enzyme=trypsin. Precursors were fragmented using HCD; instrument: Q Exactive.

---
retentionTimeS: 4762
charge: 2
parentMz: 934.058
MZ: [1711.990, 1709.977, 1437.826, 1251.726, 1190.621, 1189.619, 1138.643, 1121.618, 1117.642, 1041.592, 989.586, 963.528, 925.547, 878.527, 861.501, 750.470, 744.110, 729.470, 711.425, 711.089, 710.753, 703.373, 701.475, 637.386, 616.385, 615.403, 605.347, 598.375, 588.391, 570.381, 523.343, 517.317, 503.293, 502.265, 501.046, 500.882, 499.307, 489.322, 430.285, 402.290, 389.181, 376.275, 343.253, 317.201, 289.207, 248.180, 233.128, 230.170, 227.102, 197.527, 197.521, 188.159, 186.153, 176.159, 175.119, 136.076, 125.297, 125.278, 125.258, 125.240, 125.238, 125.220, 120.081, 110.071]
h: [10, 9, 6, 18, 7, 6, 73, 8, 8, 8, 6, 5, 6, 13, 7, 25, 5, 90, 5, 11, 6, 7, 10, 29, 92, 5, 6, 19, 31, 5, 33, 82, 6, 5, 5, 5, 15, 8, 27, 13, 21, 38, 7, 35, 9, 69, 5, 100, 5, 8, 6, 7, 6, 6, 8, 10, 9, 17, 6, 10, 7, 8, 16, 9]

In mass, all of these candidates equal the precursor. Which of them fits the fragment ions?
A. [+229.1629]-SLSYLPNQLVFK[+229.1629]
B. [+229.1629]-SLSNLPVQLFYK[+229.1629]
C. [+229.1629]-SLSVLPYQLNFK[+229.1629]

C, sequence [+229.1629]-SLSVLPYQLNFK[+229.1629]. Ion matches (b and y): 6 for A, 5 for B and 16 for C.

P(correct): 0.99
Labelled peaks: 230.170 whole tag | 616.385 b4 | 729.470 b5 | 517.317 b3 | 1138.643 y7 | 376.275 y1 | 317.201 b1 | 523.343 y2 | 588.391 a4 | 637.386 y3 | 430.285 b2 | 750.470 y4 | 389.181 internal-PYQ | 598.375 b4-H2O | 1251.726 y8 | 120.081 immonium F | 499.307 b3-H2O | 878.527 y5 | 402.290 a2 | 136.076 immonium Y | 701.475 a5 | 289.207 a1 | 1041.592 y6 | 489.322 a3 | 1121.618 y7-NH3 | 1117.642 b8 | 861.501 y5-NH3 | 1437.826 y10 | 925.547 precursor-NH3²⁺ | 989.586 b7 | 502.265 internal-LPYQ